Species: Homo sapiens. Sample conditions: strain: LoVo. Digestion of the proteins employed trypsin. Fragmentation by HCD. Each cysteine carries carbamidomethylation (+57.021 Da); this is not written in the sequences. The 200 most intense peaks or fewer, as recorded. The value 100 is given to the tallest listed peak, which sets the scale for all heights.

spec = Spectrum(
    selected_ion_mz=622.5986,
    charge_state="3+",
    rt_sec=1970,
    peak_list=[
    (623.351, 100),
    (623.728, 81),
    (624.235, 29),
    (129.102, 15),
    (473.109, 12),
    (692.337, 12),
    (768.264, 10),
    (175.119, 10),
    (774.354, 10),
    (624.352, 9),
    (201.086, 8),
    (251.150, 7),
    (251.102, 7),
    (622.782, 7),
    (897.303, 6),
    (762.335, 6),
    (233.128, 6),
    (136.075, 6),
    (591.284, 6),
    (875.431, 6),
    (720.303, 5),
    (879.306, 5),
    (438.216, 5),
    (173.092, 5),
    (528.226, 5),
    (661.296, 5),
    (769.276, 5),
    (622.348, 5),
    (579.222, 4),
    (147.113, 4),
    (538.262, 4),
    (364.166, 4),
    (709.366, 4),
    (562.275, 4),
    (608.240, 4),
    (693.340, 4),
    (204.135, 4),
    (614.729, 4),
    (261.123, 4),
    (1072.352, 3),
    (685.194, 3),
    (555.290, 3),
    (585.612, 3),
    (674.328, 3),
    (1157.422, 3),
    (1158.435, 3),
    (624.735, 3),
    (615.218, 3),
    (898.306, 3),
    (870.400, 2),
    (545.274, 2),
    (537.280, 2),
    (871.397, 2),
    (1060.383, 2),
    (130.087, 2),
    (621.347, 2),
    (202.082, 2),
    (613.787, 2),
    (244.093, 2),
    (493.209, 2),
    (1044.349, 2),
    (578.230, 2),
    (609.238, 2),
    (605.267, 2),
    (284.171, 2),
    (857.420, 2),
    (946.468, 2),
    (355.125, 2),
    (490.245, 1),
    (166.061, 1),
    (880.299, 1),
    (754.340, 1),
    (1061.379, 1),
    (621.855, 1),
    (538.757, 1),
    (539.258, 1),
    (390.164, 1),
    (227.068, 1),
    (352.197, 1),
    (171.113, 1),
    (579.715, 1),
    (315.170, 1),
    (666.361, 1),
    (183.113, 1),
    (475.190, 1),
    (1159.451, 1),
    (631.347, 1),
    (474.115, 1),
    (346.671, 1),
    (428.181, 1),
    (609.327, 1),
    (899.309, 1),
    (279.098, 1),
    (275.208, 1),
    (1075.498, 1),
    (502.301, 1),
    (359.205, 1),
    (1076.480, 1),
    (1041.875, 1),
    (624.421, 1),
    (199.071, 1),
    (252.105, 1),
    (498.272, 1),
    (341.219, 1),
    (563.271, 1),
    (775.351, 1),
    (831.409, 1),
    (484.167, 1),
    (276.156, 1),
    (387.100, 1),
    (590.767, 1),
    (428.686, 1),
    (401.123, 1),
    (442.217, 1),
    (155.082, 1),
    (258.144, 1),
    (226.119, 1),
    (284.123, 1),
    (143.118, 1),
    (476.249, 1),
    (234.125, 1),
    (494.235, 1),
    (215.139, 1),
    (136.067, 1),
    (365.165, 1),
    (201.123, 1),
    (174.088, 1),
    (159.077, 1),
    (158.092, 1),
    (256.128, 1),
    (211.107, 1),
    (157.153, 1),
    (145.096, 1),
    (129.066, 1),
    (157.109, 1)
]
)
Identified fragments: y1-18 = 129.102, y1-17 = 130.087, imm Y = 136.075, y1 = 147.113, y2 = 204.135, b2 = 251.150, b6-17(2+) = 346.671, b3 = 352.197, y3 = 364.166, PYE internal = 390.164, y4-18 = 475.190, y4 = 493.209, b5 = 538.262, y9(2+) = 579.222, y5 = 608.240, y5+i = 609.238, b6-17 = 692.337, b6-17+i = 693.340, b6 = 709.366, y6 = 768.264, y7-18 = 879.306, y7 = 897.303, y7+i = 898.306, y7+2i = 899.309, y8 = 1060.383, y8+i = 1061.379, y9 = 1157.422, y9+i = 1158.435
Candidates, best first:
1. IHTGEK[Carbamyl]PYECDECGK (probable)
Theoretical neutral mass: 1864.7720 Da | Share of listed intensity explained: 21% | Bonds covered: 12 of 14 | Neutral mass: 1864.774 Da